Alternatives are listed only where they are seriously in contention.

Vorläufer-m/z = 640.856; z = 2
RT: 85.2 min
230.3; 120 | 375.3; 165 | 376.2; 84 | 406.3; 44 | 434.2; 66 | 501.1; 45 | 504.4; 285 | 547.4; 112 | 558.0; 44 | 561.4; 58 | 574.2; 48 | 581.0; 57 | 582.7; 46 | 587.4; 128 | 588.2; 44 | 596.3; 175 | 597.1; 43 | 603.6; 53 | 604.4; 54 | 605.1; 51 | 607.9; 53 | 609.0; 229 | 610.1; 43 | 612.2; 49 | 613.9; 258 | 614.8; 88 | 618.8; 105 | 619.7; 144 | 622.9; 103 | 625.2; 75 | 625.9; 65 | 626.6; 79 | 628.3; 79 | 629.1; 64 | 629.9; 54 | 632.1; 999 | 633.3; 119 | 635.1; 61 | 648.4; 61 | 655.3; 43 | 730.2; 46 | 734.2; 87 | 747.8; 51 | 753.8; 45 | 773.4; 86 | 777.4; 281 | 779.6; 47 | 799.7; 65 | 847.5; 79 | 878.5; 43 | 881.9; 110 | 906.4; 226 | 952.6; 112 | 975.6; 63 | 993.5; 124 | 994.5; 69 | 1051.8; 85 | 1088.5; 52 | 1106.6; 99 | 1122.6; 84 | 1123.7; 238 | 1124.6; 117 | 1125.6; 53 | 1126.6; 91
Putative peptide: [TMT6plex]-GFITEESIR
P(correct): 99%
Also possible: -
Chemical formula: C54[13C]4H94N13[15N]O18
Protein match: EF-hand domain-containing protein (PAPYR_1404, A0ABQ8UUU8)
Precursor neutral mass: 1279.697 Da
Ions assigned: y3 = 375.3, a2 = 406.3, b2 = 434.2, b3 = 547.4, precursor-H2O^2+ = 632.1, y5 = 633.3, b4 = 648.4, y6 = 734.2, b5 = 777.4, y7 = 847.5, a6 = 878.5, b6 = 906.4, b7-H2O = 975.6, b7 = 993.5, b8-H2O = 1088.5, b8 = 1106.6

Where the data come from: Derived from Paratrimastix pyriformis. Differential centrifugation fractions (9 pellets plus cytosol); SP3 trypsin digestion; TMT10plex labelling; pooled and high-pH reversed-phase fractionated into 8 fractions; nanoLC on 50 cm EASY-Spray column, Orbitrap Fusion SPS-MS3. Conditions of this sample: material: cells; tmt channels: differential centrifugation subcellular fractions (LOPIT). Proteins were proteolysed with trypsin. The fragmentation method was CID, and the measurements were made on Orbitrap Fusion. The fragment scans are low resolution (about ±0.5 m/z).